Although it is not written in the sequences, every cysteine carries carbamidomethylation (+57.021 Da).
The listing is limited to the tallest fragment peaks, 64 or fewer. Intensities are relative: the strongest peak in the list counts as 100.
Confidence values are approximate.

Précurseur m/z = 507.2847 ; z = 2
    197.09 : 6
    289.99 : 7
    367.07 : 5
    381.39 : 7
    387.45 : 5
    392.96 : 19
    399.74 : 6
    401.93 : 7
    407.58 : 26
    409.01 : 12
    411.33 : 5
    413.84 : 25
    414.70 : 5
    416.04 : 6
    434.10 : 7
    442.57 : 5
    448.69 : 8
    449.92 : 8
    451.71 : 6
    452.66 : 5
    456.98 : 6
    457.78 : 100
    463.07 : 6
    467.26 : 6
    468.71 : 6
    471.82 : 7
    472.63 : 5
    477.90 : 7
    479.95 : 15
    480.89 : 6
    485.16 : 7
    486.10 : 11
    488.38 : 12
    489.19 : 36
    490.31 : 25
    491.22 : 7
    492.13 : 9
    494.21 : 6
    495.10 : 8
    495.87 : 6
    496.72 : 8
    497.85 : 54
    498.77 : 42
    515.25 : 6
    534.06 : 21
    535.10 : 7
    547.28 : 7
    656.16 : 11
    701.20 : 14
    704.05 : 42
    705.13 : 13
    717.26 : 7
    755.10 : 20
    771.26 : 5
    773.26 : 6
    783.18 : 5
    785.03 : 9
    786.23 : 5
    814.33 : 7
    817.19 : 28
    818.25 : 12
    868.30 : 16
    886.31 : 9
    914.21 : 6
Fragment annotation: y5+ = 534.06, y7+ +GI = 704.05, y8+ +I = 817.19, y8++ = 409.01, y9+ +P = 914.21, y9++ = 457.78, b2+ +VP = 197.09, b4+ +IG = 367.07, b5+ +I = 479.95, precursor-H2O++ = 497.85, b5+ isotope = 480.89, y5+ isotope = 535.10, y7+ isotope = 705.13, y8+ isotope = 818.25
Call: VPIGIGENSK (confidence 0.95)
Error: -0.5 ppm | Share of listed intensity explained: 39% | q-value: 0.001 | Protein match: Glucose-1-phosphate adenylyltransferase (KP509_28G042900, A0A8T2RD98) | Species: Ceratopteris richardii | Neutral mass: 1012.555 Da

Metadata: The sample was sourced from Ceratopteris richardii. Experimental condition: run type: fraction series; material: frond extract; extract: native extract, size exclusion chromatography. Digestion was done with trypsin. Data were collected on Orbitrap Fusion. Fragment masses are of low resolution, good to about 0.5 m/z.